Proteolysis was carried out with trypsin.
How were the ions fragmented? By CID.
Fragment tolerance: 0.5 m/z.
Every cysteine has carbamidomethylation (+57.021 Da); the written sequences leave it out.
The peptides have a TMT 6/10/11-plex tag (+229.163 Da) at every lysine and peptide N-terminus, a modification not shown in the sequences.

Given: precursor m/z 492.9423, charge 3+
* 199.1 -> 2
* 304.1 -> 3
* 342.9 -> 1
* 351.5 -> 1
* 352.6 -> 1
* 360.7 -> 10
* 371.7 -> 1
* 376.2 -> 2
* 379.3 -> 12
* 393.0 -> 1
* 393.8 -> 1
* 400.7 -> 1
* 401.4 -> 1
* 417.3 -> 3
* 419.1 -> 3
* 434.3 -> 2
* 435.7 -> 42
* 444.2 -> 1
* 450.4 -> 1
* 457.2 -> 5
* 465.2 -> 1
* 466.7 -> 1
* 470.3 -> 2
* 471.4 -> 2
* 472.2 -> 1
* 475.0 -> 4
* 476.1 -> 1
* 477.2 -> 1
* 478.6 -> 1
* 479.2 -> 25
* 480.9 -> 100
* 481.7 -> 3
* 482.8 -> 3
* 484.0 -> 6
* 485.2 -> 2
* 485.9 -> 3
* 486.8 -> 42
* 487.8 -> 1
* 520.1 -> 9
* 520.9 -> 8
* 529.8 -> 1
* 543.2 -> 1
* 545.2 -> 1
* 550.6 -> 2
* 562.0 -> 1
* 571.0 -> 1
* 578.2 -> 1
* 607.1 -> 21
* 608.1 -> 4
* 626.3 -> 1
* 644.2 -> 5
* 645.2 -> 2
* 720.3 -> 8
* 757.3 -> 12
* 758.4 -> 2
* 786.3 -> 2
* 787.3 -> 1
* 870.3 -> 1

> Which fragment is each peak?
419.1 → y3 +DER
520.1 → y4 +T
607.1 → y5 +S
720.3 → y6 +L
360.7 → y6++
417.3 → y7++ +L
644.2 → b4
757.3 → b5 +L
379.3 → b5++
435.7 → b6++ +L
479.2 → b7++ +S
486.8 → prec-H2O+++
608.1 → y5 M+1
645.2 → b4 M+1
758.4 → b5 M+1

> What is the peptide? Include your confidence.
VSDLLLSTDER (0.99)

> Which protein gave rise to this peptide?
Fatty acid synthase (Fasn, P19096), residues 534 to 544.

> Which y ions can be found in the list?
y3, y4, y5, y6 and y7.

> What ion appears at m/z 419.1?
Identity of m/z 419.1: y3 - the last 3 residues (DER), charge 1+.

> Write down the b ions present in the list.
b4, b5, b6 and b7.